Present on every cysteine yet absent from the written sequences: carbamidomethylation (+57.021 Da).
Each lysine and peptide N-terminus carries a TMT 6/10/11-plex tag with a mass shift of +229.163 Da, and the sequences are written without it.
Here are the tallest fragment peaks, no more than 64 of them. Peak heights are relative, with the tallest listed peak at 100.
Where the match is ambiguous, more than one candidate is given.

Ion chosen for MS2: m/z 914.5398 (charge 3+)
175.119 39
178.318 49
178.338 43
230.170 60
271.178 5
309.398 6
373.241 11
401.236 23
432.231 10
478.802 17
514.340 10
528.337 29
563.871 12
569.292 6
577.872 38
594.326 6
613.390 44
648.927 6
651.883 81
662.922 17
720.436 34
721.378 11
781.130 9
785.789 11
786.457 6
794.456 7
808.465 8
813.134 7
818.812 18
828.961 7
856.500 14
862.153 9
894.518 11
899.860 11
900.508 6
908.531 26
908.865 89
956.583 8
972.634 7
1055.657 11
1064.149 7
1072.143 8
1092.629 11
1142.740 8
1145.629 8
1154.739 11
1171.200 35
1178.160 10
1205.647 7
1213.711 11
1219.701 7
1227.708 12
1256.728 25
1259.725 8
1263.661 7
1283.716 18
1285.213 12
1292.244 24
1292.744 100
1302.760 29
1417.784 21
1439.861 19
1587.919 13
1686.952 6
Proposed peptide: GNPTKVVAVDCGIKNNVIR (confident, 99%)
Elemental formula: C111[13C]12H212N31[15N]3O33S | Mass error: -0.5 ppm | Observed mass: 2740.598 Da | Stretches of unproven order: G1-N2, P3-T4
Peaks accounted for:
y(1): 175.119
y(6): 972.634
y(8): 1142.740
y(9): 1302.760
y(9)++: 651.883
y(10): 1417.784
y(12)++: 794.456
y(13): 1686.952
y(15)++: 1072.143
y(17)++: 1171.200
y(17)+++: 781.130
b(2): 401.236
b(5): 956.583
b(5)++: 478.802
b(6): 1055.657
b(6)++: 528.337
b(7): 1154.739
b(7)++: 577.872
b(8)++: 613.390
b(9)++: 662.922
b(10): 1439.861
b(10)++: 720.436
b(12)++: 828.961
b(14)++: 1064.149
b(16)++: 1178.160
b(17)++: 1227.708
y(2)-NH3: 271.178
y(18)-NH3++: 1219.701
a(2): 373.241
parent-H2O+++: 908.531
parent-NH3+++: 908.865
intact tag: 230.170

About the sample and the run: Origin (species): Homo sapiens. Conditions of this sample: material: cultured cells. Peptides were generated by digestion with trypsin. Fragmentation: HCD; instrument: Orbitrap Fusion Lumos.